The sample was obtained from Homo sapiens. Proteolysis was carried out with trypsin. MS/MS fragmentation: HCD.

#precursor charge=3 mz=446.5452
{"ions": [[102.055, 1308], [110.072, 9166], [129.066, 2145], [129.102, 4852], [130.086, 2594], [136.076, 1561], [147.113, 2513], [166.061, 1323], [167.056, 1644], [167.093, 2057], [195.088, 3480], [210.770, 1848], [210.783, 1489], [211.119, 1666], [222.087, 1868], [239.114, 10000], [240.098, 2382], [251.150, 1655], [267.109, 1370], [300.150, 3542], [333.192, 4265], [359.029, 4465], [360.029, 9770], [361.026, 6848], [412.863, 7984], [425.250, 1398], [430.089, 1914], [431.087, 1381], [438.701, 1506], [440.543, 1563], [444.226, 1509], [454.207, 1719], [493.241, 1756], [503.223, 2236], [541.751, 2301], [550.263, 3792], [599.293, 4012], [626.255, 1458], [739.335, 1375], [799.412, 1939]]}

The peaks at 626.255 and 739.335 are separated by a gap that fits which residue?
The interval measures 113.080 and matches leucine or isoleucine (L/I), residue mass 113.084.

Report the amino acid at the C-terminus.
It is lysine (K).

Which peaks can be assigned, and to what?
[(147.11, "y1 +K"), (333.19, "y2 +W"), (599.29, "y4 +HE"), (300.15, "y4++"), (799.41, "y6 +SL"), (493.24, "y8++ +GE"), (550.26, "y9++ +N"), (412.86, "y10+++ +H"), (239.11, "b2 +TH"), (626.26, "b6"), (739.34, "b7 +L"), (438.70, "b8++ +H"), (503.22, "b9++ +E"), (129.10, "y1-H2O"), (130.09, "y1-NH3"), (444.23, "y3-H2O"), (541.75, "y9-NH3++"), (211.12, "a2"), (440.54, "parent-H2O+++"), (251.15, "LH internal"), (267.11, "HE internal"), (102.06, "imm(E)"), (110.07, "imm(H)")]

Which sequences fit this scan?
1. THNGESLHEWK (0.99)